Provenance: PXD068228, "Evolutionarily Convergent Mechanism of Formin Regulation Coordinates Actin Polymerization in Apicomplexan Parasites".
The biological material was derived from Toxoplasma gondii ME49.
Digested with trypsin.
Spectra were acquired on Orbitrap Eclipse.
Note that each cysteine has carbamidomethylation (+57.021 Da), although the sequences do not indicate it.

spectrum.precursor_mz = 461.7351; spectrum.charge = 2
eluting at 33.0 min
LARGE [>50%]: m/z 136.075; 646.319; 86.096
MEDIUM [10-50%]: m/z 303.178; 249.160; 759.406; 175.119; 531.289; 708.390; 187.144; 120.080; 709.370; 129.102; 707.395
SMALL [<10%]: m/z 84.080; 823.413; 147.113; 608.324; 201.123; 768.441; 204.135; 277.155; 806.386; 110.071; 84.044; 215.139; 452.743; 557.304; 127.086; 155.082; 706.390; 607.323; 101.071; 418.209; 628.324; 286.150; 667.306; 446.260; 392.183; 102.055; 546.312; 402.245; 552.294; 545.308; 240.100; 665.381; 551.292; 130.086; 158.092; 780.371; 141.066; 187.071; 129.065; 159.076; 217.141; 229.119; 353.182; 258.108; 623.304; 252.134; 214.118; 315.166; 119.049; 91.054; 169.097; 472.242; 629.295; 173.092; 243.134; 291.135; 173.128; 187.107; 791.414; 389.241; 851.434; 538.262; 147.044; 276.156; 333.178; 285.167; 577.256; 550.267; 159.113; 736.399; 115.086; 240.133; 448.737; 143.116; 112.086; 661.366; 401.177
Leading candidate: YLDIDQR - 99%
Molecular formula: C40H63N11O14; Precursor error: +0.1 ppm; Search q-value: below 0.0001; Protein match: Uncharacterized protein (TGME49_277710, S8ESZ0); Residues: 489-495; Neutral mass: 921.456 Da
Ions assigned:
84.044: imm(Q-NH3)
86.096: imm(L/I)
101.071: imm(Q)
112.086: imm(R-NH3)
136.075: imm(Y)
158.092: y1-NH3
175.119: y1
201.123: LD-CO internal
229.119: LD internal
249.160: a2
277.155: b2
285.167: y2-H2O
286.150: y2-NH3
303.178: y2
392.183: b3
401.177: y3-NH3
418.209: y3
531.289: y4
629.295: y5-NH3
646.319: y5
759.406: y6